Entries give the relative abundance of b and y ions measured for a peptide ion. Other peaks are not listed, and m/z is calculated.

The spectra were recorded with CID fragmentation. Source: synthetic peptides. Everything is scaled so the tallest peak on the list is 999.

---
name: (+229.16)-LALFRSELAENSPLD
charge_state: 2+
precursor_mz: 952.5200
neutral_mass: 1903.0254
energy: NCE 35
peak_list:
  - {productMz: 343.254, rel: 111, assignment: "b1"}
  - {productMz: 344.182, rel: 130, assignment: "y3"}
  - {productMz: 414.291, rel: 92, assignment: "b2"}
  - {productMz: 431.214, rel: 37, assignment: "y4"}
  - {productMz: 523.813, rel: 37, assignment: "b7(2+)"}
  - {productMz: 527.375, rel: 74, assignment: "b3"}
  - {productMz: 580.355, rel: 55, assignment: "b8(2+)"}
  - {productMz: 615.802, rel: 111, assignment: "y11(2+)"}
  - {productMz: 615.874, rel: 37, assignment: "b9(2+)"}
  - {productMz: 674.299, rel: 148, assignment: "y6"}
  - {productMz: 680.395, rel: 185, assignment: "b10(2+)"}
  - {productMz: 689.336, rel: 55, assignment: "y12(2+)"}
  - {productMz: 737.417, rel: 240, assignment: "b11(2+)"}
  - {productMz: 745.336, rel: 314, assignment: "y7"}
  - {productMz: 745.878, rel: 92, assignment: "y13(2+)"}
  - {productMz: 780.933, rel: 314, assignment: "b12(2+)"}
  - {productMz: 781.396, rel: 130, assignment: "y14(2+)"}
  - {productMz: 829.459, rel: 240, assignment: "b13(2+)"}
  - {productMz: 830.545, rel: 166, assignment: "b5"}
  - {productMz: 858.420, rel: 148, assignment: "y8"}
  - {productMz: 886.001, rel: 999, assignment: "b14(2+)"}
  - {productMz: 917.577, rel: 407, assignment: "b6"}
  - {productMz: 987.463, rel: 130, assignment: "y9"}
  - {productMz: 1046.620, rel: 92, assignment: "b7"}
  - {productMz: 1074.495, rel: 92, assignment: "y10"}
  - {productMz: 1159.704, rel: 92, assignment: "b8"}
  - {productMz: 1230.741, rel: 148, assignment: "b9"}
  - {productMz: 1359.783, rel: 130, assignment: "b10"}
  - {productMz: 1377.664, rel: 74, assignment: "y12"}
  - {productMz: 1473.826, rel: 130, assignment: "b11"}
  - {productMz: 1490.749, rel: 37, assignment: "y13"}
  - {productMz: 1560.858, rel: 240, assignment: "b12"}
  - {productMz: 1561.786, rel: 240, assignment: "y14"}
  - {productMz: 1657.911, rel: 19, assignment: "b13"}

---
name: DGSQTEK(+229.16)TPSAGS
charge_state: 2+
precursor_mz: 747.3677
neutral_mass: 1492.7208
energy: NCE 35
peak_list:
  - {productMz: 321.140, rel: 10, assignment: "y4"}
  - {productMz: 388.146, rel: 10, assignment: "b4"}
  - {productMz: 418.193, rel: 639, assignment: "y5"}
  - {productMz: 489.194, rel: 30, assignment: "b5"}
  - {productMz: 519.241, rel: 300, assignment: "y6"}
  - {productMz: 538.775, rel: 20, assignment: "b8(2+)"}
  - {productMz: 553.798, rel: 20, assignment: "y9(2+)"}
  - {productMz: 587.301, rel: 30, assignment: "b9(2+)"}
  - {productMz: 618.237, rel: 80, assignment: "b6"}
  - {productMz: 630.817, rel: 140, assignment: "b10(2+)"}
  - {productMz: 661.344, rel: 50, assignment: "y11(2+)"}
  - {productMz: 666.336, rel: 559, assignment: "b11(2+)"}
  - {productMz: 689.854, rel: 40, assignment: "y12(2+)"}
  - {productMz: 694.846, rel: 519, assignment: "b12(2+)"}
  - {productMz: 876.499, rel: 180, assignment: "y7"}
  - {productMz: 975.494, rel: 300, assignment: "b7"}
  - {productMz: 1005.541, rel: 100, assignment: "y8"}
  - {productMz: 1076.542, rel: 999, assignment: "b8"}
  - {productMz: 1106.589, rel: 90, assignment: "y9"}
  - {productMz: 1260.627, rel: 10, assignment: "b10"}

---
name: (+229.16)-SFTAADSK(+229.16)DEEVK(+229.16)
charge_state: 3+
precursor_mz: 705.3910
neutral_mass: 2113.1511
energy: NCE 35
peak_list:
  - {productMz: 317.202, rel: 30, assignment: "b1"}
  - {productMz: 376.276, rel: 80, assignment: "y1"}
  - {productMz: 464.271, rel: 40, assignment: "b2"}
  - {productMz: 475.344, rel: 80, assignment: "y2"}
  - {productMz: 565.318, rel: 30, assignment: "b3"}
  - {productMz: 603.361, rel: 20, assignment: "y6(2+)"}
  - {productMz: 604.387, rel: 50, assignment: "y3"}
  - {productMz: 633.858, rel: 40, assignment: "b8(2+)"}
  - {productMz: 636.355, rel: 60, assignment: "b4"}
  - {productMz: 646.877, rel: 999, assignment: "y7(2+)"}
  - {productMz: 691.372, rel: 360, assignment: "b9(2+)"}
  - {productMz: 733.429, rel: 160, assignment: "y4"}
  - {productMz: 739.909, rel: 40, assignment: "y9(2+)"}
  - {productMz: 755.893, rel: 100, assignment: "b10(2+)"}
  - {productMz: 775.427, rel: 60, assignment: "y10(2+)"}
  - {productMz: 820.414, rel: 160, assignment: "b11(2+)"}
  - {productMz: 822.419, rel: 390, assignment: "b6"}
  - {productMz: 825.951, rel: 80, assignment: "y11(2+)"}
  - {productMz: 848.456, rel: 40, assignment: "y5"}
  - {productMz: 869.949, rel: 80, assignment: "b12(2+)"}
  - {productMz: 899.485, rel: 90, assignment: "y12(2+)"}

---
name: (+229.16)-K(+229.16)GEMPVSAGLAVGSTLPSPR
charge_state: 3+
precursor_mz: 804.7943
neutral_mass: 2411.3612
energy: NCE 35
peak_list:
  - {productMz: 359.204, rel: 10, assignment: "y3"}
  - {productMz: 387.250, rel: 90, assignment: "b3(2+)"}
  - {productMz: 452.770, rel: 80, assignment: "b4(2+)"}
  - {productMz: 456.257, rel: 140, assignment: "y4"}
  - {productMz: 457.259, rel: 30, assignment: "y9(2+)"}
  - {productMz: 501.296, rel: 70, assignment: "b5(2+)"}
  - {productMz: 550.831, rel: 170, assignment: "b6(2+)"}
  - {productMz: 569.341, rel: 60, assignment: "y5"}
  - {productMz: 577.830, rel: 10, assignment: "y12(2+)"}
  - {productMz: 587.428, rel: 30, assignment: "b1"}
  - {productMz: 594.347, rel: 110, assignment: "b7(2+)"}
  - {productMz: 613.349, rel: 10, assignment: "y13(2+)"}
  - {productMz: 629.865, rel: 130, assignment: "b8(2+)"}
  - {productMz: 644.450, rel: 20, assignment: "b2"}
  - {productMz: 656.865, rel: 10, assignment: "y14(2+)"}
  - {productMz: 658.376, rel: 500, assignment: "b9(2+)"}
  - {productMz: 670.388, rel: 60, assignment: "y6"}
  - {productMz: 706.399, rel: 30, assignment: "y15(2+)"}
  - {productMz: 714.918, rel: 470, assignment: "b10(2+)"}
  - {productMz: 750.436, rel: 999, assignment: "b11(2+)"}
  - {productMz: 754.925, rel: 50, assignment: "y16(2+)"}
  - {productMz: 757.420, rel: 120, assignment: "y7"}
  - {productMz: 773.492, rel: 130, assignment: "b3"}
  - {productMz: 814.442, rel: 390, assignment: "y8"}
  - {productMz: 820.445, rel: 10, assignment: "y17(2+)"}
  - {productMz: 828.481, rel: 160, assignment: "b13(2+)"}
  - {productMz: 871.997, rel: 70, assignment: "b14(2+)"}
  - {productMz: 884.967, rel: 10, assignment: "y18(2+)"}
  - {productMz: 904.533, rel: 130, assignment: "b4"}
  - {productMz: 913.510, rel: 450, assignment: "y9"}
  - {productMz: 922.521, rel: 60, assignment: "b15(2+)"}
  - {productMz: 979.063, rel: 90, assignment: "b16(2+)"}
  - {productMz: 984.547, rel: 270, assignment: "y10"}
  - {productMz: 1001.585, rel: 10, assignment: "b5"}
  - {productMz: 1027.590, rel: 20, assignment: "b17(2+)"}
  - {productMz: 1071.106, rel: 20, assignment: "b18(2+)"}
  - {productMz: 1097.631, rel: 60, assignment: "y11"}
  - {productMz: 1100.654, rel: 40, assignment: "b6"}
  - {productMz: 1119.632, rel: 40, assignment: "b19(2+)"}
  - {productMz: 1154.653, rel: 110, assignment: "y12"}
  - {productMz: 1187.686, rel: 20, assignment: "b7"}
  - {productMz: 1225.690, rel: 40, assignment: "y13"}
  - {productMz: 1258.723, rel: 10, assignment: "b8"}
  - {productMz: 1312.722, rel: 60, assignment: "y14"}
  - {productMz: 1315.744, rel: 20, assignment: "b9"}
  - {productMz: 1508.843, rel: 30, assignment: "y16"}

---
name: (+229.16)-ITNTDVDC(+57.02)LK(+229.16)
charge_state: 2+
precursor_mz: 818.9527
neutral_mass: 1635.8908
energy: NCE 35
peak_list:
  - {productMz: 343.254, rel: 180, assignment: "b1"}
  - {productMz: 376.276, rel: 210, assignment: "y1"}
  - {productMz: 444.302, rel: 80, assignment: "b2"}
  - {productMz: 489.360, rel: 70, assignment: "y2"}
  - {productMz: 540.284, rel: 20, assignment: "y7(2+)"}
  - {productMz: 558.345, rel: 120, assignment: "b3"}
  - {productMz: 649.390, rel: 999, assignment: "y3"}
  - {productMz: 659.393, rel: 70, assignment: "b4"}
  - {productMz: 764.417, rel: 190, assignment: "y4"}
  - {productMz: 774.419, rel: 689, assignment: "b5"}
  - {productMz: 863.486, rel: 559, assignment: "y5"}
  - {productMz: 873.488, rel: 110, assignment: "b6"}
  - {productMz: 978.513, rel: 130, assignment: "y6"}
  - {productMz: 988.515, rel: 829, assignment: "b7"}
  - {productMz: 1079.560, rel: 110, assignment: "y7"}
  - {productMz: 1148.546, rel: 80, assignment: "b8"}
  - {productMz: 1193.603, rel: 130, assignment: "y8"}
  - {productMz: 1261.630, rel: 100, assignment: "b9"}
  - {productMz: 1294.651, rel: 430, assignment: "y9"}